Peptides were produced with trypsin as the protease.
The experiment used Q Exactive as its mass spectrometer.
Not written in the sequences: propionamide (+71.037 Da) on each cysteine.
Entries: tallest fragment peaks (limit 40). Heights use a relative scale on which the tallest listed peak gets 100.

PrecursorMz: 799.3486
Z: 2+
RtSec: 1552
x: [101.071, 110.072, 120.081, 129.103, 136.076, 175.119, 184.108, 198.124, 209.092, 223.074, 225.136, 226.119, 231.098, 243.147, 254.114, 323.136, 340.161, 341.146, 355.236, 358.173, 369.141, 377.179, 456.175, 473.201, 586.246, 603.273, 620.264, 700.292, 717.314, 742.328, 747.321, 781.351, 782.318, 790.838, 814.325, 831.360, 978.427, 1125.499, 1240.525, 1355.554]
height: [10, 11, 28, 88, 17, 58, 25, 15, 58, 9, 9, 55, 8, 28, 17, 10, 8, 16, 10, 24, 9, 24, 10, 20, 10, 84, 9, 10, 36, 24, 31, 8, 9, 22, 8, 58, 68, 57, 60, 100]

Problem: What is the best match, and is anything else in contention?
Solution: NKDDFFNNPESDR (confidence 99%)

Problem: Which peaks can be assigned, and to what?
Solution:
Imm-F 120.081
y1 175.119
b2-H2O 225.136
b2-NH3 226.119
b2 243.147
b3-H2O 340.161
b3-NH3 341.146
b3 358.173
y3 377.179
b4-NH3 456.175
b4 473.201
y5-NH3 586.246
y5 603.273
b5 620.264
y6-NH3 700.292
y6 717.314
y12(2+) 742.328
prec-NH3(2+) 790.838
y7 831.360
y8 978.427
y9 1125.499
y10 1240.525
y11 1355.554

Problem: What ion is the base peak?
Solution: The ion y11 gives the peak at m/z 1355.554; it corresponds to the last 11 residues (DDFFNNPESDR), charge 1+.

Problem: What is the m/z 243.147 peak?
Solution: What appears at m/z 243.147 is b2, namely the first 2 residues (NK), charge 1+.

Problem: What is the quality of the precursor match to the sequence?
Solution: The mass error is +1.4 ppm, as the calculated m/z is 799.3475.